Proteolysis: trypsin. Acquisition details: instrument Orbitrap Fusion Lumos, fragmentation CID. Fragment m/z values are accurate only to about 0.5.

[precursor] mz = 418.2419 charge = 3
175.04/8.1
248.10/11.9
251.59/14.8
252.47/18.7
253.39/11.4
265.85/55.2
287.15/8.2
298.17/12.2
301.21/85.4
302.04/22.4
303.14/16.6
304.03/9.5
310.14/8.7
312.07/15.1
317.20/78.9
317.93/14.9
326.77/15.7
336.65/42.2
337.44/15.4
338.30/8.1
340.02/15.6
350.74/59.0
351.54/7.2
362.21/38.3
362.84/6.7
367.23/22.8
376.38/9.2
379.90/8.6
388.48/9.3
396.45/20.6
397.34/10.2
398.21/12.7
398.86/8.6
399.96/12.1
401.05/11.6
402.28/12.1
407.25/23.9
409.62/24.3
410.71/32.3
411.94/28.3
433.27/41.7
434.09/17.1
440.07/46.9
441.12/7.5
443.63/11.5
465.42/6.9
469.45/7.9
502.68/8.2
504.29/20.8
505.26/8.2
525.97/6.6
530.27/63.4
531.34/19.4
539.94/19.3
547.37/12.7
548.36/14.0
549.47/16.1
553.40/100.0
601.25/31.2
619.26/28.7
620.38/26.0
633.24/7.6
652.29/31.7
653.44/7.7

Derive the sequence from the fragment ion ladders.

Given a precursor m/z of 418.2419 and a charge of 3+, the neutral mass equals 1251.704 Da.

y series, C-terminal end first, starting from the mass of water plus a proton (19.018):
y1 175.04: +156.02 = R
y2 312.07: +137.03 = H
y3 440.07: +128.00 = Q
y4 553.40: +113.33 = L/I
y5 652.29: +98.89 = V
From the end of the y ladder to the whole peptide (MH+): 600.42 = residues not identified by this step

The b series is read from the N-terminus and starts from a proton (1.007):
b2 530.27: +529.26 = possibly H + Y, or N + W, after taking off the terminal +229.16
b3 601.25: +70.98 = A

From these steps alone: {529.26}AVLQHR. Read L as L or I.

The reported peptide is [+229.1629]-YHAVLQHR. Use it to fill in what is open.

The gap of 529.26 is [+229.1629]-YH, calculated 529.285.
Calculated mass 1251.704 Da; observed 1251.704 Da.

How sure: 0.99
Assignments: y1 = 175.04; b2++ = 265.85; b3++ = 301.21; y2 = 312.07; y5++ = 326.77; b4++ = 350.74; y6++ = 362.21; b5++ = 407.25; y3 = 440.07; y3 isotope = 441.12; b2 = 530.27; b2 isotope = 531.34; b7++ = 539.94; y4 = 553.40; b3 = 601.25; y5 = 652.29; y5 isotope = 653.44